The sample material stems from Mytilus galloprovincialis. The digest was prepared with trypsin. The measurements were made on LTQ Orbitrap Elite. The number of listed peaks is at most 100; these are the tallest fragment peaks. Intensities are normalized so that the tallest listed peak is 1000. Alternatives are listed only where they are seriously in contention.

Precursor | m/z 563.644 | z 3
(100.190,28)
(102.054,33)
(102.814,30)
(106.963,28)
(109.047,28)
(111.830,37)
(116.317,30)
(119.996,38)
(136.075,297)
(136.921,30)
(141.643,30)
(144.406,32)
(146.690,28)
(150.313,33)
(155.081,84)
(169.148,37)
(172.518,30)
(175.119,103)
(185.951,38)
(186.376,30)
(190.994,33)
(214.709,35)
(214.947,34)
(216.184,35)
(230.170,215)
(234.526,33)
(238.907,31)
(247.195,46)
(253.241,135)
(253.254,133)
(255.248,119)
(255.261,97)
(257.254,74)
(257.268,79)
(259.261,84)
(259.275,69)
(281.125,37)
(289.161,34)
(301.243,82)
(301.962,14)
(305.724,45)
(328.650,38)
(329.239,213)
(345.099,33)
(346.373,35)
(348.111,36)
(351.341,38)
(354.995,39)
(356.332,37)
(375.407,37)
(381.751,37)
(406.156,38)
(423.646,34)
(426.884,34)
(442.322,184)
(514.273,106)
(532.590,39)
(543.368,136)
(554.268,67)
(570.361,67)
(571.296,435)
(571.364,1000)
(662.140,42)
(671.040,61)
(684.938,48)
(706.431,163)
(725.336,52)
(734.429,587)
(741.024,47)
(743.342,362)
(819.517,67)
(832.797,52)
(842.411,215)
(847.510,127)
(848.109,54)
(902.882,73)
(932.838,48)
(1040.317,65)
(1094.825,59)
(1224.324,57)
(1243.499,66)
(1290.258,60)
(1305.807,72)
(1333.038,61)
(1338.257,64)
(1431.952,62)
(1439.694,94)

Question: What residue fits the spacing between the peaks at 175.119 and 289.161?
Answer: The gap comes to 114.042. The residue that fits is asparagine (N), residue mass 114.043.

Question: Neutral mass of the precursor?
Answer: 1687.910 Da. Working: subtract the proton mass 1.00728 from the m/z, then multiply by 3.

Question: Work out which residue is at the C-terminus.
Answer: That is arginine (R).

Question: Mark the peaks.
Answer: 102.05 -> immonium E, 136.08 -> immonium Y, 155.08 -> GP internal, 175.12 -> y1, 230.17 -> tag ion, 289.16 -> y2, 301.24 -> a1, 329.24 -> b1, 442.32 -> b2, 514.27 -> y4, 543.37 -> a3, 554.27 -> y5-NH3, 571.30 -> y5, 571.36 -> b3, 706.43 -> a4, 725.34 -> y7-H2O, 734.43 -> b4, 743.34 -> y7, 819.52 -> a5, 842.41 -> y8, 847.51 -> b5

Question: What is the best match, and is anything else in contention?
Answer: [+229.1629]-VLEYLVGDGPQNR
Certainty: 99%

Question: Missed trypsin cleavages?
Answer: No missed sites.

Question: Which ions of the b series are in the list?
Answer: b1, b2, b3, b4 and b5.

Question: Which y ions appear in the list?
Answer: y1, y2, y4, y5, y7 and y8.

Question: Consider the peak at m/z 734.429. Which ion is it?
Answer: The peak at m/z 734.429 comes from b4, that is, the first 4 residues (VLEY), charge 1+.